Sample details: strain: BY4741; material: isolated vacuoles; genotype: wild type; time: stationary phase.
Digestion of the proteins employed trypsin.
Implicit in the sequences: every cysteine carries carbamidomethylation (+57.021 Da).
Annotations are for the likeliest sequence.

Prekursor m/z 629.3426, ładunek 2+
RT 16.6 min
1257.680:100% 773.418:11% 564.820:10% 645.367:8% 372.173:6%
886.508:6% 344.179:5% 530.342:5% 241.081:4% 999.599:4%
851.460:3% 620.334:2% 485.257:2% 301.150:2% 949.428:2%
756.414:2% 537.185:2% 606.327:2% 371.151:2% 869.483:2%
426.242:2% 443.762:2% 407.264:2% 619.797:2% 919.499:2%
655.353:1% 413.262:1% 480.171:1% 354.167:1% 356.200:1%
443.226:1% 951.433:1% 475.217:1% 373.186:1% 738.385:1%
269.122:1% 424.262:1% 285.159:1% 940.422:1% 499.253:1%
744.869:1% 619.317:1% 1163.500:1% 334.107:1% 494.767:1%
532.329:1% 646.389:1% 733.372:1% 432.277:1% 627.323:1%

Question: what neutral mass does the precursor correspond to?
The value is 1256.671 Da, the product of (m/z − 1.00728) and 2.

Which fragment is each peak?
241.081 [b2-H2O] | 344.179 [a3] | 354.167 [b3-H2O] | 372.173 [b3] | 413.262 [y3-H2O] | 443.762 [y7(2+)] | 485.257 [b4] | 530.342 [y4] | 564.820 [y9(2+)] | 620.334 [parent-H2O(2+)] | 645.367 [y5] | 756.414 [y6-NH3] | 773.418 [y6] | 869.483 [y7-NH3] | 886.508 [y7] | 999.599 [y8] | 1257.680 [parent]

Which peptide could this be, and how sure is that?
(ac)-SEILQDVQRK, 99%